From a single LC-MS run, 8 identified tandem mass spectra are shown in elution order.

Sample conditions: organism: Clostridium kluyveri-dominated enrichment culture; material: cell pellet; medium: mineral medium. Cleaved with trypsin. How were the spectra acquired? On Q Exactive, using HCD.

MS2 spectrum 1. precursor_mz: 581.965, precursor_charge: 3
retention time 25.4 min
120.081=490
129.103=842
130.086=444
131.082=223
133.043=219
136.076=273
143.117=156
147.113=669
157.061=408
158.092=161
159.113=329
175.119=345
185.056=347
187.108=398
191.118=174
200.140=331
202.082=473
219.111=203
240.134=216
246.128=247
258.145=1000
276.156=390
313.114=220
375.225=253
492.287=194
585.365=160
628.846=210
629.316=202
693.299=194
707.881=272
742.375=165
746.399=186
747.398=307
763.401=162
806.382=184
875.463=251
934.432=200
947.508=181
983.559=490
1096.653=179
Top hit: SNQGTC[Carbamidomethyl]INQRPIVEK, probability 0.99
Explained intensity: 53% | Order not shown by the fragments: S1-N2, G4-T5, N8-R10, P11-I12
Peak identities:
120.081=490 [unknown]
129.103=842 [y1-H2O]
130.086=444 [y1-NH3]
131.082=223 [unknown]
133.043=219 [imm C(cam)]
136.076=273 [unknown]
143.117=156 [unknown]
147.113=669 [y1]
157.061=408 [unknown]
158.092=161 [unknown]
159.113=329 [unknown]
175.119=345 [unknown]
185.056=347 [b2-NH3]
187.108=398 [unknown]
191.118=174 [unknown]
200.140=331 [unknown]
202.082=473 [b2]
219.111=203 [unknown]
240.134=216 [unknown]
246.128=247 [unknown]
258.145=1000 [y2-H2O]
276.156=390 [y2]
313.114=220 [b3-NH3]
375.225=253 [y3]
492.287=194 [y8^2+]
585.365=160 [y5]
628.846=210 [y10^2+]
629.316=202 [unknown]
693.299=194 [unknown]
707.881=272 [y12^2+]
742.375=165 [unknown]
746.399=186 [unknown]
747.398=307 [unknown]
763.401=162 [y13-NH3^2+]
806.382=184 [unknown]
875.463=251 [unknown]
934.432=200 [unknown]
947.508=181 [unknown]
983.559=490 [y8]
1096.653=179 [y9]

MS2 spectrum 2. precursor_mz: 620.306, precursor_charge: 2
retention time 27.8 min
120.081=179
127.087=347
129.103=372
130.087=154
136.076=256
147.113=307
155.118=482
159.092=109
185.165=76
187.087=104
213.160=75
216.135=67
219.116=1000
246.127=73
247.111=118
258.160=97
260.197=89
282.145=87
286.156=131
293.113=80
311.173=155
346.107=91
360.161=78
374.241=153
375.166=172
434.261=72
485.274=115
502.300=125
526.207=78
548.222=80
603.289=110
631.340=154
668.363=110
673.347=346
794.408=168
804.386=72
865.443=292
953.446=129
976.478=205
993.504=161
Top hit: M[Oxidation]VQAYEQNLK, probability 0.99
Explained intensity: 58% | Order not shown by the fragments: M1-V2
Peak identities:
120.081=179 [unknown]
127.087=347 [unknown]
129.103=372 [y1-H2O]
130.087=154 [y1-NH3]
136.076=256 [imm Y]
147.113=307 [y1]
155.118=482 [unknown]
159.092=109 [unknown]
185.165=76 [unknown]
187.087=104 [unknown]
213.160=75 [unknown]
216.135=67 [unknown]
219.116=1000 [a2]
246.127=73 [unknown]
247.111=118 [b2]
258.160=97 [unknown]
260.197=89 [y2]
282.145=87 [unknown]
286.156=131 [unknown]
293.113=80 [internal-YE]
311.173=155 [b3-CH4SO]
346.107=91 [unknown]
360.161=78 [unknown]
374.241=153 [y3]
375.166=172 [b3]
434.261=72 [unknown]
485.274=115 [y4-NH3]
502.300=125 [y4]
526.207=78 [unknown]
548.222=80 [unknown]
603.289=110 [unknown]
631.340=154 [y5]
668.363=110 [unknown]
673.347=346 [unknown]
794.408=168 [y6]
804.386=72 [unknown]
865.443=292 [y7]
953.446=129 [unknown]
976.478=205 [y8-NH3]
993.504=161 [y8]

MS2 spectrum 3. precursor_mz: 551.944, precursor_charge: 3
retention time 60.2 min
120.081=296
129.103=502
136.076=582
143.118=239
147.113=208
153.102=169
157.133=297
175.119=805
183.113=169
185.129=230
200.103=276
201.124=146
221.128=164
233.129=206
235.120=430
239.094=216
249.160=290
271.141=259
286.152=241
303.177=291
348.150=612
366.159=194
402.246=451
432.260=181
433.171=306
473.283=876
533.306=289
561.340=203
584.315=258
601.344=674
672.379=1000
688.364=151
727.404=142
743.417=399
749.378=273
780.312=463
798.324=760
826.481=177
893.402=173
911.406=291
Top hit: HPMPYGDLAAQAVQR, probability 0.99
Explained intensity: 71% | Order not shown by the fragments: H1-P2, P4-D7
Peak identities:
120.081=296 [unknown]
129.103=502 [unknown]
136.076=582 [imm Y]
143.118=239 [unknown]
147.113=208 [unknown]
153.102=169 [unknown]
157.133=297 [internal-LA-CO]
175.119=805 [y1]
183.113=169 [unknown]
185.129=230 [internal-LA]
200.103=276 [internal-AQ]
201.124=146 [unknown]
221.128=164 [unknown]
233.129=206 [unknown]
235.120=430 [b2]
239.094=216 [unknown]
249.160=290 [unknown]
271.141=259 [internal-AAQ]
286.152=241 [y2-NH3]
303.177=291 [y2]
348.150=612 [b3-H2O]
366.159=194 [b3]
402.246=451 [y3]
432.260=181 [unknown]
433.171=306 [internal-PYGD]
473.283=876 [y4]
533.306=289 [unknown]
561.340=203 [unknown]
584.315=258 [y5-NH3]
601.344=674 [y5]
672.379=1000 [y6]
688.364=151 [unknown]
727.404=142 [unknown]
743.417=399 [y7]
749.378=273 [unknown]
780.312=463 [b7-H2O]
798.324=760 [b7]
826.481=177 [unknown]
893.402=173 [b8-H2O]
911.406=291 [b8]

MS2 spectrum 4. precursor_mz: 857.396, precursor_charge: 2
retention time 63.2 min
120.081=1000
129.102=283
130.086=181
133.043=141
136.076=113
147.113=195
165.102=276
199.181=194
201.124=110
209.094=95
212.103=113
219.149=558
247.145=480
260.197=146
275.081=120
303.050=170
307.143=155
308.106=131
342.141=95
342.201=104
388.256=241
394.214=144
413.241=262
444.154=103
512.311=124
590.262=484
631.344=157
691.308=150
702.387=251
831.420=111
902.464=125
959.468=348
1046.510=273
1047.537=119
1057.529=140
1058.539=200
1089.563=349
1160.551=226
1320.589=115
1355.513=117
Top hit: VFFC[Carbamidomethyl]NSGAEANEGAIK, probability 0.99
Explained intensity: 60% | Order not shown by the fragments: V1-F2, N11-E12, G13-A14
Peak identities:
120.081=1000 [imm F]
129.102=283 [y1-H2O]
130.086=181 [y1-NH3]
133.043=141 [imm C(cam)]
136.076=113 [unknown]
147.113=195 [y1]
165.102=276 [unknown]
199.181=194 [unknown]
201.124=110 [unknown]
209.094=95 [unknown]
212.103=113 [unknown]
219.149=558 [a2]
247.145=480 [b2]
260.197=146 [y2]
275.081=120 [internal-C[Carbamidomethyl]N]
303.050=170 [unknown]
307.143=155 [unknown]
308.106=131 [internal-FC[Carbamidomethyl]]
342.141=95 [unknown]
342.201=104 [unknown]
388.256=241 [y4]
394.214=144 [b3]
413.241=262 [unknown]
444.154=103 [unknown]
512.311=124 [unknown]
590.262=484 [unknown]
631.344=157 [y6]
691.308=150 [unknown]
702.387=251 [y7]
831.420=111 [y8]
902.464=125 [y9]
959.468=348 [y10]
1046.510=273 [y11]
1047.537=119 [unknown]
1057.529=140 [unknown]
1058.539=200 [unknown]
1089.563=349 [unknown]
1160.551=226 [y12]
1320.589=115 [y13]
1355.513=117 [unknown]

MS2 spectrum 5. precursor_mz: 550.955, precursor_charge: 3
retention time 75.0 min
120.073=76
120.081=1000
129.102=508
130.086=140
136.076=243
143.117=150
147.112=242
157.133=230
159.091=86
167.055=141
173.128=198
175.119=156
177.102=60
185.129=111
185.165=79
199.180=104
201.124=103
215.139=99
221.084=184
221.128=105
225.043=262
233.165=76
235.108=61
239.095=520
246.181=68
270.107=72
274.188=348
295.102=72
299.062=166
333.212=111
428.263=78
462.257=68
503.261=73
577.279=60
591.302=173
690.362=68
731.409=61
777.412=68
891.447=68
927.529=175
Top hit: KWLQGFNSVEESVK, probability 0.99
Explained intensity: 40% | Order not shown by the fragments: K1-L3, Q4-F6
Peak identities:
120.073=76 [unknown]
120.081=1000 [imm F]
129.102=508 [y1-H2O]
130.086=140 [y1-NH3]
136.076=243 [unknown]
143.117=150 [unknown]
147.112=242 [y1]
157.133=230 [unknown]
159.091=86 [imm W]
167.055=141 [unknown]
173.128=198 [unknown]
175.119=156 [unknown]
177.102=60 [unknown]
185.129=111 [unknown]
185.165=79 [unknown]
199.180=104 [unknown]
201.124=103 [unknown]
215.139=99 [unknown]
221.084=184 [unknown]
221.128=105 [unknown]
225.043=262 [unknown]
233.165=76 [unknown]
235.108=61 [unknown]
239.095=520 [unknown]
246.181=68 [y2]
270.107=72 [unknown]
274.188=348 [unknown]
295.102=72 [unknown]
299.062=166 [unknown]
333.212=111 [y3]
428.263=78 [b3]
462.257=68 [y4]
503.261=73 [unknown]
577.279=60 [unknown]
591.302=173 [y5]
690.362=68 [y6]
731.409=61 [unknown]
777.412=68 [y7]
891.447=68 [y8]
927.529=175 [unknown]

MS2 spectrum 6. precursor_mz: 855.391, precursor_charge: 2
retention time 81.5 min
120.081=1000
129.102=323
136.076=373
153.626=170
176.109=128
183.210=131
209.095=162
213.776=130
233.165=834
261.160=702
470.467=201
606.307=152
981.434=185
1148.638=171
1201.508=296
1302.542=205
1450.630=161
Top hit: FLFTGYMDESEKDK, probability 0.90
Explained intensity: 76% | Order not shown by the fragments: F1-L2, G5-Y6, M7-E9, S10-K14
Peak identities:
120.081=1000 [imm F]
129.102=323 [y1-H2O]
136.076=373 [imm Y]
153.626=170 [unknown]
176.109=128 [unknown]
183.210=131 [unknown]
209.095=162 [unknown]
213.776=130 [unknown]
233.165=834 [a2]
261.160=702 [b2]
470.467=201 [unknown]
606.307=152 [y5]
981.434=185 [y8]
1148.638=171 [unknown]
1201.508=296 [y10]
1302.542=205 [y11]
1450.630=161 [unknown]

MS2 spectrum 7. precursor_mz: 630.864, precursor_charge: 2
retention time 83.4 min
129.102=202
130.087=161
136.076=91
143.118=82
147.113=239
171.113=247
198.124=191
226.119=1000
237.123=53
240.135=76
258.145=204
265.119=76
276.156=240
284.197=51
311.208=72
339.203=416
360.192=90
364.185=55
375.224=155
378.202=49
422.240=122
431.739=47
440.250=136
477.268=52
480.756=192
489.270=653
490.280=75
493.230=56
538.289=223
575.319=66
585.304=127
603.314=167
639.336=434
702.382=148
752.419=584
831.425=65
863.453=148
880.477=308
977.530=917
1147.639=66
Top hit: LGIPQITYVEK, probability 0.99
Explained intensity: 93% | Order not shown by the fragments: none
Peak identities:
129.102=202 [y1-H2O]
130.087=161 [y1-NH3]
136.076=91 [imm Y]
143.118=82 [a2]
147.113=239 [y1]
171.113=247 [b2]
198.124=191 [internal-PQ-CO]
226.119=1000 [internal-PQ]
237.123=53 [internal-TY-CO]
240.135=76 [unknown]
258.145=204 [y2-H2O]
265.119=76 [internal-TY]
276.156=240 [y2]
284.197=51 [b3]
311.208=72 [unknown]
339.203=416 [internal-IPQ]
360.192=90 [internal-ITY-H2O]
364.185=55 [internal-TYV]
375.224=155 [y3]
378.202=49 [internal-ITY]
422.240=122 [unknown]
431.739=47 [y7-H2O^2+]
440.250=136 [internal-PQIT]
477.268=52 [internal-ITYV]
480.756=192 [y8-NH3^2+]
489.270=653 [y8^2+]
490.280=75 [unknown]
493.230=56 [internal-TYVE]
538.289=223 [y4]
575.319=66 [unknown]
585.304=127 [unknown]
603.314=167 [internal-PQITY]
639.336=434 [y5]
702.382=148 [internal-PQITYV]
752.419=584 [y6]
831.425=65 [unknown]
863.453=148 [y7-NH3]
880.477=308 [y7]
977.530=917 [y8]
1147.639=66 [y10]

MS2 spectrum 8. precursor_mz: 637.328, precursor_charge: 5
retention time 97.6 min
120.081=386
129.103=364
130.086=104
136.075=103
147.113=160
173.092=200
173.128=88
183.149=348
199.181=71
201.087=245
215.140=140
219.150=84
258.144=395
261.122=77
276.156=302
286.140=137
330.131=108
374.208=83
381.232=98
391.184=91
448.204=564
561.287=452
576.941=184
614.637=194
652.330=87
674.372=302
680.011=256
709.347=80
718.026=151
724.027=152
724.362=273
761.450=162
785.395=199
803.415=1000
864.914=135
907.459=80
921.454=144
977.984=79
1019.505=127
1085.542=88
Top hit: AEEVHHAKEEGVQFHLLTNPIEILGDEK, probability 0.90
Explained intensity: 77% | Order not shown by the fragments: A1-E2, V4-H15, T18-N19, P20-I21
Peak identities:
120.081=386 [imm F]
129.103=364 [y1-H2O]
130.086=104 [y1-NH3]
136.075=103 [unknown]
147.113=160 [y1]
173.092=200 [a2]
173.128=88 [unknown]
183.149=348 [unknown]
199.181=71 [unknown]
201.087=245 [b2]
215.140=140 [internal-LT]
219.150=84 [unknown]
258.144=395 [y2-H2O]
261.122=77 [unknown]
276.156=302 [y2]
286.140=137 [internal-EGV]
330.131=108 [b3]
374.208=83 [unknown]
381.232=98 [unknown]
391.184=91 [y3]
448.204=564 [y4]
561.287=452 [y5]
576.941=184 [b15^3+]
614.637=194 [b16^3+]
652.330=87 [b17^3+]
674.372=302 [y6]
680.011=256 [unknown]
709.347=80 [unknown]
718.026=151 [unknown]
724.027=152 [b19^3+]
724.362=273 [b19^3+ M+1]
761.450=162 [unknown]
785.395=199 [unknown]
803.415=1000 [y7]
864.914=135 [b15^2+]
907.459=80 [unknown]
921.454=144 [b16^2+]
977.984=79 [b17^2+]
1019.505=127 [b18-H2O^2+]
1085.542=88 [b19^2+]